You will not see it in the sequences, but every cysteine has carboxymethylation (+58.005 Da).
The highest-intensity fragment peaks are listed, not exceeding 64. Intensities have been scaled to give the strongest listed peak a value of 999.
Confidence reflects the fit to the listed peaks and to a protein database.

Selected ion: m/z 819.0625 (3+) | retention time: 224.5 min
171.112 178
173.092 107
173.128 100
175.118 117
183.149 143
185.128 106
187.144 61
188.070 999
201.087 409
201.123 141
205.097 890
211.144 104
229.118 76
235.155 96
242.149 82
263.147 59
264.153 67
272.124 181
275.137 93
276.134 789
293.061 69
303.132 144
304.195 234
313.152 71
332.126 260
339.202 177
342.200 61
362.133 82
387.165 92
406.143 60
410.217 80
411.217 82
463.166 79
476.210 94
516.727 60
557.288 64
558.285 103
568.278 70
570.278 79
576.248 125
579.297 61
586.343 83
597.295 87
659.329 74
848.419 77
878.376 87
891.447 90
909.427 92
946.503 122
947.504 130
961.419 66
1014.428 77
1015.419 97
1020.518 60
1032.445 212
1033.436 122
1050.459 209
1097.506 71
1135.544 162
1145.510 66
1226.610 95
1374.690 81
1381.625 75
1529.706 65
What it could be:
* LVHHVFDTADYTFPLQGNSFF: about even, 60%
* something else: about even, 40%
Peak labels:
313.152	y2
568.278	b10^2+
586.343	b5
1020.518	b9
1135.544	b10

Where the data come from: The study's record names Callithrix jacchus and Mus musculus. Conditions of this sample: health: normal; time: adult; extract: postsynaptic density fraction. Cleavage enzyme: trypsin. Instrument and fragmentation method: Q Exactive HF-X, HCD.